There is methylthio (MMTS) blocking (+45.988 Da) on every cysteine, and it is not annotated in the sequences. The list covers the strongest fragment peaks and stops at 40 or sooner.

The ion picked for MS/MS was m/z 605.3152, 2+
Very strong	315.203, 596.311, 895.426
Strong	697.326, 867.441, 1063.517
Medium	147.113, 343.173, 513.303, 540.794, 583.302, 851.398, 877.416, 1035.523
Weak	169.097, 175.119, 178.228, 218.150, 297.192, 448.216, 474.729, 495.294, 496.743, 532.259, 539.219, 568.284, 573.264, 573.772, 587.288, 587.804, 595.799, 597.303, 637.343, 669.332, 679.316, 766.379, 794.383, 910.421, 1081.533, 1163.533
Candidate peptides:
* EGRPQEPTPAK (prob. 99%)
Mods: none
Theoretical neutral mass: 1208.6149 Da
Precursor error: +0.7 ppm
Intensity explained: 80%
Source protein: Serine/arginine repetitive matrix protein 2 (Srrm2, Q8BTI8)
Taxon: Mus musculus
Measured neutral mass: 1208.616 Da
Order not fixed by the main ion series: G2-R3, P4-Q5
Fragment ions: 147.113 = y1, 169.097 = PA internal, 218.150 = y2, 297.192 = y3-H2O, 315.203 = y3, 343.173 = b3, 448.216 = b8²⁺, 495.294 = y5-H2O, 496.743 = b9²⁺, 513.303 = y5, 532.259 = b10²⁺, 540.794 = y10²⁺, 568.284 = b5, 596.311 = precursor-H2O²⁺, 669.332 = a6, 679.316 = b6-H2O, 697.326 = b6, 766.379 = a7, 794.383 = b7, 877.416 = b8-H2O, 895.426 = b8, 1035.523 = a10, 1063.517 = b10

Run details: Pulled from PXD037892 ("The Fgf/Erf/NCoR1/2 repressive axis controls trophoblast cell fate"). Sample source (organism): Mus musculus. Sample details: strain: TSGFP trophoblast stem cell line; material: trophoblast stem cells; genotype: Tbl1x-3xFlag overexpression; treatment: PD0325901; dose: 3 µM; extract: anti-FLAG co-immunoprecipitation of nuclear extract, on-bead digest; method: Orbitrap Fusion Lumos. Enzyme: trypsin. Precursors were fragmented using HCD.